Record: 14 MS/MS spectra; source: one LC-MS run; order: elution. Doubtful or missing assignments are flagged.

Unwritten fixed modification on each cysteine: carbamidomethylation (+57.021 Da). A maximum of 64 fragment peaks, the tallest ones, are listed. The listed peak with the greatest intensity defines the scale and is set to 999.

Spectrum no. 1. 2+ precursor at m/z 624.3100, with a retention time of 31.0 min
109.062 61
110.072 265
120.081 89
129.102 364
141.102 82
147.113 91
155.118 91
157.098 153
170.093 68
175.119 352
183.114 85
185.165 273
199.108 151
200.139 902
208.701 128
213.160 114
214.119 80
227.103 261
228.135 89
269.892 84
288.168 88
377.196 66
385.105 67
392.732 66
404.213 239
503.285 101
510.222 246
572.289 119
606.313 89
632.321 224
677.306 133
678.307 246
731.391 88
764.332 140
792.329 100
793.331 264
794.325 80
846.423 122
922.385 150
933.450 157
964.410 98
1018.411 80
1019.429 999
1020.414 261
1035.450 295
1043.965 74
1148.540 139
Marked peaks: 129.102 a2, 404.213 y3, 632.321 y5, 933.450 y8, 157.098 b2, 1148.540 y11, 846.423 y7, 503.285 y4, 147.113 y1, 731.391 y6, 214.119 b3
Top hit: VGGTSDVEVNE(+14.02)K, 0.85; or another sequence or form, 0.15
Calculated monoisotopic mass: 1246.6041 Da | Precursor error: +1.1 ppm | Source protein: 60 kDa heat shock protein, mitochondrial (HSPD1, P10809) | Organism: Homo sapiens | Stretches of unproven order: N10-E11

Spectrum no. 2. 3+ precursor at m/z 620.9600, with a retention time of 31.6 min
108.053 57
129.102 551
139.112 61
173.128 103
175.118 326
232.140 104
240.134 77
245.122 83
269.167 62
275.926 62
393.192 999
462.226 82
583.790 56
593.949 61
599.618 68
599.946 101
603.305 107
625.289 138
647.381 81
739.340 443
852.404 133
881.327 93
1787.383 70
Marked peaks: 739.340 y6, 175.118 y1, 625.289 y5, 852.404 y7, 232.140 y2, 881.327 b7, 462.226 y4, 599.618 parent-CH4SO(3+), 583.790 y10(2+)
Top hit: ERM(+15.99)FN(+0.98)GEKINYTEGR, 0.80; or ERM(+15.99)FNGEKINYTEGR at M+1, 0.10
Source protein: Glucose-6-phosphate isomerase (GPI, P06744) | Organism: Homo sapiens

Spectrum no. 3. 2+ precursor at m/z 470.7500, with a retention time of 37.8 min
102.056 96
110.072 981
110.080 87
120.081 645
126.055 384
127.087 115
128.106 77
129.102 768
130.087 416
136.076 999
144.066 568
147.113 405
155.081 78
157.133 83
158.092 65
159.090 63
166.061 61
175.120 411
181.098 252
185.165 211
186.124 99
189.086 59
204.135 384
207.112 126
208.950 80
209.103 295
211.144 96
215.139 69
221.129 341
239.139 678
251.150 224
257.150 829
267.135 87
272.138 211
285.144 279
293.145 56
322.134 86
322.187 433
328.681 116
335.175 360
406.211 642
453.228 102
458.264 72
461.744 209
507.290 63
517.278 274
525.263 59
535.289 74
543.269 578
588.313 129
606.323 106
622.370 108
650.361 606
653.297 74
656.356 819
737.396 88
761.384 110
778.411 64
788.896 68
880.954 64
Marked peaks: 110.072 immonium H, 257.150 a2, 656.356 y6, 129.102 y1-H2O, 406.211 y4, 543.269 y5, 144.066 a1, 322.187 internal LHA, 130.087 y1-NH3, 147.113 y1, 204.135 y2, 335.175 y3, 209.103 internal HA, 285.144 b2, 517.278 b4-H2O, 251.150 internal LH, 272.138 y5(2+), 461.744 parent-H2O(2+), 588.313 b5-H2O, 328.681 y6(2+), 606.323 b5, 453.228 internal LHAM, 186.124 y2-H2O, 102.056 immonium E, 267.135 b2-H2O, 535.289 b4, 507.290 a4
Top hit: (+42.01)-EILHAMGK, 0.80; or another sequence or form, 0.20

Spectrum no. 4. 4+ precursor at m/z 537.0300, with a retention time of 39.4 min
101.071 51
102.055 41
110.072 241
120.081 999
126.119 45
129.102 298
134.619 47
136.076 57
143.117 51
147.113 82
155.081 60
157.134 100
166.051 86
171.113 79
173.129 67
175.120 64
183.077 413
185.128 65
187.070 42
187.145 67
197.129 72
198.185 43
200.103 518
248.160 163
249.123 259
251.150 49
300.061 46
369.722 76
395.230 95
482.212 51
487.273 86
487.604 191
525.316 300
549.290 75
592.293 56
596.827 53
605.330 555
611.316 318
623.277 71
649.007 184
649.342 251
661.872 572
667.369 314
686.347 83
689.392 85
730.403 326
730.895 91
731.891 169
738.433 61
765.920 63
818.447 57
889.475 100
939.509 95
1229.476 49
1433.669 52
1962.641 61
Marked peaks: 661.872 y12(2+), 605.330 y11(2+), 200.103 b2, 183.077 b2-NH3, 730.403 y13(2+), 611.316 y17(3+), 525.316 y10(2+), 649.342 y18(3+) 13C, 110.072 immonium H, 487.604 y13(3+) 13C, 649.007 y18(3+), 487.273 y13(3+), 171.113 internal LG, 369.722 y7(2+), 549.290 y15(3+), 175.120 y1, 765.920 y14(2+), 738.433 y7, 155.081 internal GP, 143.117 internal LG-CO, 101.071 immonium Q, 251.150 internal HL, 187.070 internal GE, 102.055 immonium E
Top hit: AQLGEDAHLCPTLGPGVRPR at M+1, 0.99
Calculated monoisotopic mass: 2143.0957 Da | Source protein: Na(+)/H(+) exchange regulatory cofactor NHE-RF4 (NHERF4, Q86UT5) | Organism: Homo sapiens | Stretches of unproven order: A1-Q2, G4-E5, P11-L13, G14-P19

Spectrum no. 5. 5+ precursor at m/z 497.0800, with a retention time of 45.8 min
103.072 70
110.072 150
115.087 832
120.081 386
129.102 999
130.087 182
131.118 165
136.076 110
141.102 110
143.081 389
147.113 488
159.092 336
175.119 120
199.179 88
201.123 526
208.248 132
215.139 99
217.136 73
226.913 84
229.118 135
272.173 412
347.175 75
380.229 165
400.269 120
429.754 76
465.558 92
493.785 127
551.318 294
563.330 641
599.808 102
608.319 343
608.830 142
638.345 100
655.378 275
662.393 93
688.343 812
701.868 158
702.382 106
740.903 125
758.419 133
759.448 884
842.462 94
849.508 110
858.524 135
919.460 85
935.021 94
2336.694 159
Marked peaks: 759.448 y6, 115.087 a2, 563.330 y4, 201.123 internal DI-CO, 272.173 y2, 143.081 b2, 159.092 immonium W, 551.318 y9(2+), 380.229 y6(2+), 701.868 y11(2+), 608.830 y10(2+), 229.118 internal DI, 858.524 y7, 758.419 y12(2+), 175.119 y1, 400.269 y3, 136.076 immonium Y, 842.462 y14(2+), 935.021 y16(2+), 662.393 y5
Top hit: AADIIKGQPALWDKDVPVYKPR at M+1, 0.98
Calculated monoisotopic mass: 2479.3587 Da | Source protein: Choline dehydrogenase, mitochondrial (CHDH, Q8NE62) | Organism: Homo sapiens | Stretches of unproven order: D3-K6, G7-Q8, P9-A10, K14-D15

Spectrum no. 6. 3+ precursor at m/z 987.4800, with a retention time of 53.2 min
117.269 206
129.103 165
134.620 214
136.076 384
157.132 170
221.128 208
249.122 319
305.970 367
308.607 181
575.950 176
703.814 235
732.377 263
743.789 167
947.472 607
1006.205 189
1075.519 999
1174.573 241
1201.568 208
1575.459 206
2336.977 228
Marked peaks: 1075.519 y12, 947.472 y10, 136.076 immonium Y, 732.377 y7, 703.814 b14-H2O(2+), 1201.568 y23(2+), 157.132 a2
Top hit: ALASAGSESRDEYSYVVVGAGSAGCVLAGR at M+1, 0.60; or another sequence or form, 0.40

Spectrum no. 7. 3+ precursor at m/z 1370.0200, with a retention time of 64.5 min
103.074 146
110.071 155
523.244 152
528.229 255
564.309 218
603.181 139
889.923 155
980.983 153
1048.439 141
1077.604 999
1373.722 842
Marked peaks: 1077.604 y9, 1373.722 y12, 528.229 internal PESVD, 564.309 b5, 110.071 immonium H, 980.983 b17-NH3(2+)
Top hit: EILHAMGKIPEDEIWQSEPESVDVPAQPITTTFLER at M+2, 0.55; or another sequence or form, 0.45

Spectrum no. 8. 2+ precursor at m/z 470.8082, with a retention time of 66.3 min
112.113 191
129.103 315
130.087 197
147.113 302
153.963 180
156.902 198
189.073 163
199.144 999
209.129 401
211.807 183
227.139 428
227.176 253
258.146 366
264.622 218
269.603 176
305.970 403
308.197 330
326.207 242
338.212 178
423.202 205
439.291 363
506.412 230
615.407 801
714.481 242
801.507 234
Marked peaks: 199.144 a2, 615.407 y5, 227.139 b2, 209.129 b2-H2O, 258.146 y2-H2O, 439.291 b4, 308.197 b3-H2O, 129.103 y1-H2O, 147.113 y1, 227.176 internal LL, 714.481 y6, 326.207 b3, 801.507 y7, 130.087 y1-NH3, 112.113 a1
Top hit: (+26.02)-LSVLLLEK, 0.90
Calculated monoisotopic mass: 939.6005 Da | Precursor error: +1.5 ppm | Source protein: Triokinase/FMN cyclase (TKFC, Q3LXA3) | Organism: Homo sapiens | Stretches of unproven order: L5-E7

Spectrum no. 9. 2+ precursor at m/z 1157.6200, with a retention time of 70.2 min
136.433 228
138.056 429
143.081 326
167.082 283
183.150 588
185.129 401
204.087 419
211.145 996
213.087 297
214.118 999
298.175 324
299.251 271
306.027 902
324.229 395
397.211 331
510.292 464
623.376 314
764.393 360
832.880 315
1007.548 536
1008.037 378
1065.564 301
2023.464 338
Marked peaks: 1007.548 y16(2+), 510.292 b5, 185.129 b2, 324.229 internal PLL, 764.393 y12(2+), 397.211 b4, 623.376 b6
Top hit: ALDPLLYEKETLQYFQTLK at M+1, 0.45; or ALDPLLYEKETLQ(+0.98)YFQTLK, 0.25; or ALDPLLYEKETLQYFQ(+0.98)TLK, 0.20; or another sequence or form, 0.10
Source protein: Geranylgeranyl transferase type-2 subunit alpha (RABGGTA, Q92696) | Organism: Homo sapiens

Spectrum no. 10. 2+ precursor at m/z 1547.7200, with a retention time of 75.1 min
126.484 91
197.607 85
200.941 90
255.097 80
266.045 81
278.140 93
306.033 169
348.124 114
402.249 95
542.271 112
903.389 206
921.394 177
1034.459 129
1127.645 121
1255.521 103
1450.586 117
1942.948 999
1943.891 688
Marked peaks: 1942.948 y17, 903.389 b8-H2O, 921.394 b8, 1127.645 y9, 348.124 internal MSE, 402.249 y3
Top hit: VMSEMLTEMVPGQEDSSDLELLQELNR at M+1, 0.55; or VMSEMLTEMVPGQ(+0.98)EDSSDLELLQELNR, 0.05; or another sequence or form, 0.40

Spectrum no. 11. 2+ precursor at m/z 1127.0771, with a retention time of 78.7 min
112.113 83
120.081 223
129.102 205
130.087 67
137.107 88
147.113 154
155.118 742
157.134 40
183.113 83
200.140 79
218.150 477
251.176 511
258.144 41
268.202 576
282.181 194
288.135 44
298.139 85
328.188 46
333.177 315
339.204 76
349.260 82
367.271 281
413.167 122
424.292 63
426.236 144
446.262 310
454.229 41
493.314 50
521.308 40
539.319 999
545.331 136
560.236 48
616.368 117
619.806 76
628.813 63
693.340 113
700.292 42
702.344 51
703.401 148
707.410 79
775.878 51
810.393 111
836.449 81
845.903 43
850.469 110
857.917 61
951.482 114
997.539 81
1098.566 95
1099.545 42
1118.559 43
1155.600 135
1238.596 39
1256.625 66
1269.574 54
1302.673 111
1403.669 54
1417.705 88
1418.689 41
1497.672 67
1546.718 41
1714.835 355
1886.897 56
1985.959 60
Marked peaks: 539.319 b5, 268.202 b2, 251.176 b2-NH3, 218.150 y2, 1714.835 y16, 333.177 y3, 446.262 y4, 367.271 b3, 120.081 immonium F, 129.102 y1-H2O, 147.113 y1, 703.401 y7, 545.331 y5, 1155.600 y11, 413.167 internal DPAE, 616.368 y6, 951.482 b9, 693.340 b13-H2O(2+), 810.393 b15-H2O(2+), 1302.673 y12, 850.469 y8, 1417.705 y13, 298.139 internal PAE, 112.113 a1, 349.260 b3-H2O, 836.449 b8, 997.539 y9, 200.140 y2-H2O, 707.410 b7, 619.806 b12-H2O(2+), 130.087 y1-NH3, 1256.625 b12, 424.292 b4, 628.813 b12(2+), 857.917 y16(2+), 1985.959 y19, 1886.897 y18, 702.344 b13(2+), 775.878 b14(2+), 560.236 internal PAEDF, 328.188 internal VID, 845.903 b16-H2O(2+), 1118.559 parent-NH3(2+), 258.144 internal SAV, 521.308 b5-H2O, 1238.596 b12-H2O
Top hit: (+26.02)-IKVGDPAEDFGTFFSAVIDAK, 0.85; or another sequence or form, 0.15
Calculated monoisotopic mass: 2252.1365 Da | Precursor error: +1.4 ppm | Source protein: Delta-1-pyrroline-5-carboxylate dehydrogenase, mitochondrial (ALDH4A1, P30038) | Organism: Homo sapiens | Stretches of unproven order: I1-K2, P6-A7, G11-T12

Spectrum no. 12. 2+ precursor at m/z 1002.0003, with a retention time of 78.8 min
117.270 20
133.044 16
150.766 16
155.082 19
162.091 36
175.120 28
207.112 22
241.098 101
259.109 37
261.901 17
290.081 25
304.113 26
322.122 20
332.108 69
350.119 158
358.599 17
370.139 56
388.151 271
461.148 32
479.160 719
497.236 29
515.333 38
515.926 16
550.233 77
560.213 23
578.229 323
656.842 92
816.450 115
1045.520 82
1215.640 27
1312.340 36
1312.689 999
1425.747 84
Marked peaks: 1312.689 y12, 479.160 b3, 578.229 b4, 350.119 b2, 816.450 y7, 656.842 y12(2+), 1425.747 y13, 1045.520 y9, 550.233 a4, 332.108 b2-H2O, 515.333 y4, 162.091 a1, 461.148 b3-H2O, 497.236 internal PGLND, 175.120 y1, 1215.640 y11, 290.081 internal CE, 560.213 b4-H2O, 322.122 a2, 155.082 internal PG, 133.044 immonium C(cam)
Top hit: (+42.01)-FCEVIPGLNDTAENLLR, 0.90
Calculated monoisotopic mass: 2001.9830 Da | Precursor error: +1.5 ppm | Source protein: Inositol-3-phosphate synthase 1 (ISYNA1, Q9NPH2) | Organism: Homo sapiens | Stretches of unproven order: F1-C2, G7-L8, N9-D10, T11-E13, N14-L16

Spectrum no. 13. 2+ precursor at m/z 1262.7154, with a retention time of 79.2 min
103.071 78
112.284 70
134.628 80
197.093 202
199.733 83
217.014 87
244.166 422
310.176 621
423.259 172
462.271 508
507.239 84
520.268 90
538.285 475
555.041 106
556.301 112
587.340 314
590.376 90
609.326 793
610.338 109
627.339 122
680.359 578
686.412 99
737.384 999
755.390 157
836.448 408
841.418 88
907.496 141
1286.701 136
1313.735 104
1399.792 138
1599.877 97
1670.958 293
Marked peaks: nothing assigned
Top hit: unidentified

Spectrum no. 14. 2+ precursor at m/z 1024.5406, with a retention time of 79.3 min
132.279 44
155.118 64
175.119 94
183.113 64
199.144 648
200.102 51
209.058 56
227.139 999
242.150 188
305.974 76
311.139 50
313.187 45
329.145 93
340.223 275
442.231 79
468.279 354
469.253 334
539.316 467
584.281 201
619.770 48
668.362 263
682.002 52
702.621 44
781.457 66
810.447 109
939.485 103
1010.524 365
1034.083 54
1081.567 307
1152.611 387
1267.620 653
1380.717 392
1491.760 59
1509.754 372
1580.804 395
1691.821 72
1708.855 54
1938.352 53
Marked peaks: 227.139 b2, 1267.620 y11, 199.144 a2, 539.316 b5, 1580.804 y14, 1380.717 y12, 1152.611 y10, 1509.754 y13, 1010.524 y8, 468.279 b4, 469.253 y3, 1081.567 y9, 340.223 b3, 668.362 b6, 584.281 y4, 242.150 internal IQ, 810.447 y6, 939.485 y7, 175.119 y1, 329.145 internal QAE, 442.231 internal IQAE, 1691.821 y15-NH3, 781.457 b7, 1491.760 y13-H2O, 1708.855 y15, 200.102 internal QA, 313.187 internal IQA
Top hit: (+26.02)-TVIQAEIDAAAELIDFFR, 0.90
Calculated monoisotopic mass: 2047.0626 Da | Precursor error: +2.0 ppm | Source protein: Delta-1-pyrroline-5-carboxylate dehydrogenase, mitochondrial (ALDH4A1, P30038) | Organism: Homo sapiens | Stretches of unproven order: T1-V2

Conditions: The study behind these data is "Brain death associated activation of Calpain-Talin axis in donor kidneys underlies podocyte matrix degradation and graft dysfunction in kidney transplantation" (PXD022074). Source species: Homo sapiens. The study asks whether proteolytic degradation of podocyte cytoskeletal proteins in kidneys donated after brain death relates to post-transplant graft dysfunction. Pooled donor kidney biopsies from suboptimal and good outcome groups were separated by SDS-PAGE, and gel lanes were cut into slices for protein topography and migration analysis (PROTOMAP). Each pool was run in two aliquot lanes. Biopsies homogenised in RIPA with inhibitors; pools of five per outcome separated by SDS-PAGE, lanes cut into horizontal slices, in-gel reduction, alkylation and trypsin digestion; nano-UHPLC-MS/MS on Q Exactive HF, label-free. Sample details: run type: fraction series; material: kidney cortex biopsy, pooled; fraction: gel slice 12. The proteins had been digested by trypsin. Measured on Q Exactive HF.